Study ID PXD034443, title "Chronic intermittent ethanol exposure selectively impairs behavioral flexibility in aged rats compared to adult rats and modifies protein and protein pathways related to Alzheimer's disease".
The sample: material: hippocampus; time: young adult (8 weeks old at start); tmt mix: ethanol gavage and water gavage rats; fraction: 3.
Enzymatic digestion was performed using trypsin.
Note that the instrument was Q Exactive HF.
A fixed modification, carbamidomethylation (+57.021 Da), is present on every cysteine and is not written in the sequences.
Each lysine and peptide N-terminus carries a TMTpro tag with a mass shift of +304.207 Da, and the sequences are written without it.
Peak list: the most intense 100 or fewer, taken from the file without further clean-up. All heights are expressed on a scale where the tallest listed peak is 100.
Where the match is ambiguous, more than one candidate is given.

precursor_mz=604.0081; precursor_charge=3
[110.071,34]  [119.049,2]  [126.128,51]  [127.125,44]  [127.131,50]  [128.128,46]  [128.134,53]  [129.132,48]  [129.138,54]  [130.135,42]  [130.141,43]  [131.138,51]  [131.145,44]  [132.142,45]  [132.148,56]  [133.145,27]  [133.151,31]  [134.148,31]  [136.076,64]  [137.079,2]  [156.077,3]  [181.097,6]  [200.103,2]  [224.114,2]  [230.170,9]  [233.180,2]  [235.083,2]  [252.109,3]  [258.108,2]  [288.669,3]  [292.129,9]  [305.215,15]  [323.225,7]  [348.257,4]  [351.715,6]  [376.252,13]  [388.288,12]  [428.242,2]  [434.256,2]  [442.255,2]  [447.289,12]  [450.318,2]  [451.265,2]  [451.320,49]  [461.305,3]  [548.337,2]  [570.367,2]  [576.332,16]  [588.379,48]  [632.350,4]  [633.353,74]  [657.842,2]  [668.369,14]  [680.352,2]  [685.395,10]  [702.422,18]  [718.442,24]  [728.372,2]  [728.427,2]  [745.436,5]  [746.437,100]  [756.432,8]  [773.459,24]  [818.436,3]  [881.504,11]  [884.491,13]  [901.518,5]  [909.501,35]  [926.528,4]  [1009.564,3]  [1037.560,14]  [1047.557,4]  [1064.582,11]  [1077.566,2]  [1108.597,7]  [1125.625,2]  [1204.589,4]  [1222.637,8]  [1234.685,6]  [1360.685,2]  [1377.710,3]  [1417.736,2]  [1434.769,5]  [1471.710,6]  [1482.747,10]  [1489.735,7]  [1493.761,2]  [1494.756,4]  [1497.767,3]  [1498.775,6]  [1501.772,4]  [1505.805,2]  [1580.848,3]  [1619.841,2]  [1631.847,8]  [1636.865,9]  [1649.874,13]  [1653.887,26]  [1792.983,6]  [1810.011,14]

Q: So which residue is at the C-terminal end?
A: Lysine, K.

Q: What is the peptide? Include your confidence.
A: AAEGLYQANHK
Conf.: 0.99
Alternative assignments: none

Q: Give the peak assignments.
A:
* 110.071 = H immonium
* 126.128 = reporter
* 127.125 = reporter
* 127.131 = reporter
* 128.128 = reporter
* 128.134 = reporter
* 129.132 = reporter
* 129.138 = reporter
* 130.135 = reporter
* 130.141 = reporter
* 131.138 = reporter
* 131.145 = reporter
* 132.142 = reporter
* 132.148 = reporter
* 133.145 = reporter
* 133.151 = reporter
* 134.148 = reporter
* 136.076 = Y immonium
* 137.079 = Y immonium 13C
* 200.103 = QA internal
* 224.114 = NH-CO internal
* 252.109 = NH internal
* 258.108 = AEG internal
* 292.129 = YQ internal
* 305.215 = whole tag
* 348.257 = a1
* 351.715 = y3 2+
* 376.252 = b1
* 447.289 = b2
* 451.265 = y5 2+
* 451.320 = y1
* 548.337 = a3
* 570.367 = y2-H2O
* 576.332 = b3
* 588.379 = y2
* 633.353 = b4
* 680.352 = b10 2+
* 685.395 = y3-NH3
* 702.422 = y3
* 718.442 = a5
* 728.427 = b5-H2O
* 746.437 = b5
* 756.432 = y4-NH3
* 773.459 = y4
* 881.504 = a6
* 884.491 = y5-NH3
* 901.518 = y5
* 909.501 = b6
* 1009.564 = a7
* 1037.560 = b7
* 1047.557 = y6-NH3
* 1064.582 = y6
* 1108.597 = b8
* 1222.637 = b9
* 1234.685 = y8
* 1417.736 = y10-NH3
* 1434.769 = y10
* 1810.011 = precursor

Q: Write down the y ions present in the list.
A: y1, y2, y3, y4, y5, y6, y8 and y10.